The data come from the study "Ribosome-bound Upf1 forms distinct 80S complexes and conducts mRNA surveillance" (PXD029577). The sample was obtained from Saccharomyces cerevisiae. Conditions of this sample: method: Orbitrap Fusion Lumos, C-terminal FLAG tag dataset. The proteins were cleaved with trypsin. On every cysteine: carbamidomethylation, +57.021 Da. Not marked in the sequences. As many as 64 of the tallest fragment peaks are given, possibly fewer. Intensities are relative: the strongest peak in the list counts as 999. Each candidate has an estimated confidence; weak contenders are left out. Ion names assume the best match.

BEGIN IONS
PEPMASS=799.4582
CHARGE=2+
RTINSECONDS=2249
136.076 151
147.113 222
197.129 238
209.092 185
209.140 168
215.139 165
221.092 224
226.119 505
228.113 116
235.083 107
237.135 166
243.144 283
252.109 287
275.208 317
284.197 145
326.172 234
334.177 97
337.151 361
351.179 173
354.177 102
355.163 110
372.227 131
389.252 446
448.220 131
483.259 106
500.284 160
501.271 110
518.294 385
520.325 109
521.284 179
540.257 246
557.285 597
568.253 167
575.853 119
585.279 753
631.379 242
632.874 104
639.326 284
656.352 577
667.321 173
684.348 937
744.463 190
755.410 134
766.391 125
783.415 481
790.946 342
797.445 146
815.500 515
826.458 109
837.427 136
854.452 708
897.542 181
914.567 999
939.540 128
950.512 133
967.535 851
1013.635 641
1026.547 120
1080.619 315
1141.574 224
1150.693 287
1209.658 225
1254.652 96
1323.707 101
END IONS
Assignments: 147.113: y1 | 275.208: y2 | 389.252: y3 | 518.294: y4 | 631.379: y5 | 744.463: y6 | 815.500: y7 | 914.567: y8 | 1013.635: y9 | 1150.693: y10 | 575.853: y10++ | 632.874: y11++ | 221.092: b2 | 334.177: b3 | 448.220: b4 | 585.279: b5 | 684.348: b6 | 783.415: b7 | 854.452: b8 | 967.535: b9 | 1080.619: b10 | 1209.658: b11 | 1323.707: b12 | 372.227: y3-NH3 | 500.284: y4-H2O | 501.271: y4-NH3 | 897.542: y8-NH3 | 568.253: b5-NH3 | 667.321: b6-NH3 | 766.391: b7-NH3 | 837.427: b8-NH3 | 950.512: b9-NH3 | 557.285: a5 | 656.352: a6 | 826.458: a8 | 939.540: a9 | 790.946: prec-NH3++ | 209.140: internal HV-CO | 237.135: internal HV | 243.144: internal NK | 252.109: internal NH | 284.197: internal VAL | 351.179: internal NHV | 136.076: Y immonium
Best hit: YGLNHVVALIENKK
Assignment confidence: 0.99
Calculated monoisotopic mass: 1596.8988 Da
Mass error: +1.9 ppm
Share of listed intensity explained: 78%
Bonds covered: 12 of 13
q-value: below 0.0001
Likely interfering peptide: LTEIDTQTSTFTLK (2+, m/z 799.42): 215.139: b2 | 797.445: y7 | 1026.547: y9 | 1141.574: y10 | 1254.652: y11